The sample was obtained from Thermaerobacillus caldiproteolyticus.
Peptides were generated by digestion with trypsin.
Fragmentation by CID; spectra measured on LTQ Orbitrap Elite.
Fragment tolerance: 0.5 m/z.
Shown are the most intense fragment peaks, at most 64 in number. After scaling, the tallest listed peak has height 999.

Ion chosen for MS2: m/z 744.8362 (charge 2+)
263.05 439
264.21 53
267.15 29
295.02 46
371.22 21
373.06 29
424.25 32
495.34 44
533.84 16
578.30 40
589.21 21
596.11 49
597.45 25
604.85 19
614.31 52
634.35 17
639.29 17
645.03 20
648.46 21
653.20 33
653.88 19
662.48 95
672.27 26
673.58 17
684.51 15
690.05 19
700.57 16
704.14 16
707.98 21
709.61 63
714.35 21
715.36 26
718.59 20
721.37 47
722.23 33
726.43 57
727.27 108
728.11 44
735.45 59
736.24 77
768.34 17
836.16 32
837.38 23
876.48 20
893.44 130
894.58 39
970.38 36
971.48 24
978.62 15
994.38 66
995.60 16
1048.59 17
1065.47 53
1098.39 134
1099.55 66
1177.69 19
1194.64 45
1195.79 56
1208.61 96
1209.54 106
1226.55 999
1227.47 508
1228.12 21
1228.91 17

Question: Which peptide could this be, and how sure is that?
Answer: FFEATGDSDKQPF
Estimated probability: 99%

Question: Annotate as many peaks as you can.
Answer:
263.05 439 y2
264.21 53 ?
267.15 29 a2
295.02 46 b2
371.22 21 ?
373.06 29 ?
424.25 32 b3
495.34 44 b4
533.84 16 ?
578.30 40 b5-H2O
589.21 21 ?
596.11 49 b5
597.45 25 ?
604.85 19 ?
614.31 52 ?
634.35 17 y5
639.29 17 ?
645.03 20 ?
648.46 21 ?
653.20 33 b6
653.88 19 ?
662.48 95 b12++ or y12-H2O++
672.27 26 ?
673.58 17 ?
684.51 15 ?
690.05 19 ?
700.57 16 ?
704.14 16 ?
707.98 21 ?
709.61 63 ?
714.35 21 ?
715.36 26 ?
718.59 20 ?
721.37 47 y6
722.23 33 ?
726.43 57 ?
727.27 108 ?
728.11 44 ?
735.45 59 ?
736.24 77 ?
768.34 17 b7
836.16 32 ?
837.38 23 ?
876.48 20 y8-NH3
893.44 130 y8
894.58 39 y8 iso1
970.38 36 b9
971.48 24 b9 iso1
978.62 15 ?
994.38 66 y9
995.60 16 ?
1048.59 17 ?
1065.47 53 y10
1098.39 134 b10
1099.55 66 b10 iso1
1177.69 19 ?
1194.64 45 y11
1195.79 56 ?
1208.61 96 b11-H2O
1209.54 106 b11-NH3
1226.55 999 b11
1227.47 508 b11 iso1
1228.12 21 ?
1228.91 17 ?

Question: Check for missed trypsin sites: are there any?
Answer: After K10; 1 in total.

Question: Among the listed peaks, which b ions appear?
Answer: b2, b3, b4, b5, b6, b7, b9, b10 and b11.